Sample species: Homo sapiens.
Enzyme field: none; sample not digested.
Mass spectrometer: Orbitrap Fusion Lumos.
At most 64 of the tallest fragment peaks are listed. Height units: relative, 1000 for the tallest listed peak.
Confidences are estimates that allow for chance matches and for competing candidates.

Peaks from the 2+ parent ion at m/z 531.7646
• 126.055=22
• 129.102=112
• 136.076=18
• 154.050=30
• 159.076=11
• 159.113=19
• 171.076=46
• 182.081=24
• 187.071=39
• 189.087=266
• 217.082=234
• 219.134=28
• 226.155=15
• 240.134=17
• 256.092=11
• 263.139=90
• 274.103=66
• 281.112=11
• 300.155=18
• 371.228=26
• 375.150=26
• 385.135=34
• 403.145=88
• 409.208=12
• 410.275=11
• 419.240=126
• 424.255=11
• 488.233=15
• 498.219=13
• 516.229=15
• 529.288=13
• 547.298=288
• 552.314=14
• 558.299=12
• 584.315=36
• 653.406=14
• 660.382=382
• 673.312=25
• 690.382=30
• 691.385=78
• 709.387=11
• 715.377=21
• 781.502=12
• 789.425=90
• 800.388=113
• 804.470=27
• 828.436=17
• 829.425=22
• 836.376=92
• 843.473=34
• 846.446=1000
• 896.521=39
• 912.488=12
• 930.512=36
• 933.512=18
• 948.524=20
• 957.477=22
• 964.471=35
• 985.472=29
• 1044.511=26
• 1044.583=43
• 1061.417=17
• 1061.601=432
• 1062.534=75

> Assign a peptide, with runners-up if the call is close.
SEGEIQRPF, 99%

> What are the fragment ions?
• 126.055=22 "unassigned"
• 129.102=112 "unassigned"
• 136.076=18 "unassigned"
• 154.050=30 "unassigned"
• 159.076=11 "int. EG-CO"
• 159.113=19 "unassigned"
• 171.076=46 "unassigned"
• 182.081=24 "unassigned"
• 187.071=39 "int. EG"
• 189.087=266 "a2"
• 217.082=234 "b2"
• 219.134=28 "unassigned"
• 226.155=15 "unassigned"
• 240.134=17 "unassigned"
• 256.092=11 "b3-H2O"
• 263.139=90 "y2"
• 274.103=66 "b3"
• 281.112=11 "unassigned"
• 300.155=18 "int. GEI"
• 371.228=26 "unassigned"
• 375.150=26 "a4"
• 385.135=34 "b4-H2O"
• 403.145=88 "b4"
• 409.208=12 "unassigned"
• 410.275=11 "unassigned"
• 419.240=126 "y3"
• 424.255=11 "unassigned"
• 488.233=15 "a5"
• 498.219=13 "b5-H2O"
• 516.229=15 "b5"
• 529.288=13 "y4-H2O"
• 547.298=288 "y4"
• 552.314=14 "unassigned"
• 558.299=12 "unassigned"
• 584.315=36 "unassigned"
• 653.406=14 "unassigned"
• 660.382=382 "y5"
• 673.312=25 "unassigned"
• 690.382=30 "unassigned"
• 691.385=78 "unassigned"
• 709.387=11 "unassigned"
• 715.377=21 "unassigned"
• 781.502=12 "unassigned"
• 789.425=90 "y6"
• 800.388=113 "b7"
• 804.470=27 "unassigned"
• 828.436=17 "y7-H2O"
• 829.425=22 "y7-NH3"
• 836.376=92 "unassigned"
• 843.473=34 "unassigned"
• 846.446=1000 "y7"
• 896.521=39 "unassigned"
• 912.488=12 "unassigned"
• 930.512=36 "unassigned"
• 933.512=18 "unassigned"
• 948.524=20 "unassigned"
• 957.477=22 "y8-H2O"
• 964.471=35 "unassigned"
• 985.472=29 "unassigned"
• 1044.511=26 "unassigned"
• 1044.583=43 "unassigned"
• 1061.417=17 "unassigned"
• 1061.601=432 "unassigned"
• 1062.534=75 "unassigned"

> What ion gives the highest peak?
m/z 846.446 is assigned as y7, that is, the last 7 residues (GEIQRPF), charge 1+.

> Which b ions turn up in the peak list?
b2, b3, b4, b5 and b7.